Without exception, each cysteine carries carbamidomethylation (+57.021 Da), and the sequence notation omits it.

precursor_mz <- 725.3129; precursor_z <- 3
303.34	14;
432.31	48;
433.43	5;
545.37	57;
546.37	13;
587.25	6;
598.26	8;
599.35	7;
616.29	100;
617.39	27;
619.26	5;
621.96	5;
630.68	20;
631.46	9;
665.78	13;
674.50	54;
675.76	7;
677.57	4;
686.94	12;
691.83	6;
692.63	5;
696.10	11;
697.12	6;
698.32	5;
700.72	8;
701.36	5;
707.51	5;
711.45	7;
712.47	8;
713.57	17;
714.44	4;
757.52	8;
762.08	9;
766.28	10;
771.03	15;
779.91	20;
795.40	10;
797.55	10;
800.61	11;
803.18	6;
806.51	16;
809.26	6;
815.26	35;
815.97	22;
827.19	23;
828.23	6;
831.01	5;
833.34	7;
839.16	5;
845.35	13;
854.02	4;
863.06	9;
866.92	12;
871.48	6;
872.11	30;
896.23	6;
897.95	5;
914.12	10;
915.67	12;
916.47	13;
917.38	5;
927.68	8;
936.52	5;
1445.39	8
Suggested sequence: SDS(+79.97)QSELSSGNSDALAIEQR - 65%; or SDSQS(+79.97)ELSSGNSDALAIEQR - 20%; or S(+79.97)DSQSELSSGNSDALAIEQR - 15%
Same sequence; the site is what is uncertain.
Peak annotations for the first candidate: y5 at 616.29 | y4 at 545.37 | y13^2 or b14-H3PO4^2 at 674.50 | y3 at 432.31 | b16^2 at 815.26 | b17^2 at 872.11 | y5 M+1 at 617.39 | b7 at 827.19 | b15^2 at 779.91 | b12^2 or y12^2 at 630.68 | b16-H2O^2 at 806.51 | b15-H2O^2 at 771.03 | y2 at 303.34 | y4 M+1 at 546.37 | y8 at 915.67 | y7 at 800.61 | y15^2 at 795.40 | b16-H3PO4^2 at 766.28 | b17-H2O^2 at 863.06 | y5-H2O at 598.26 | y6-NH3 at 712.47 | b18-H2O^2 at 927.68 | b14 at 1445.39 | y6-H2O at 711.45 | b7 M+1 at 828.23 | b7-H2O at 809.26 | b18^2 at 936.52 | y3 M+1 at 433.43 | y16^2 at 839.16

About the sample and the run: Taxon: Arabidopsis thaliana. Recorded for this sample: material: guard cell protoplasts; extract: phosphopeptides (HAMMOC enrichment). The protein sample was treated with trypsin for digestion. Note that the instrument was LTQ Orbitrap. Fragment tolerance: 0.5 m/z.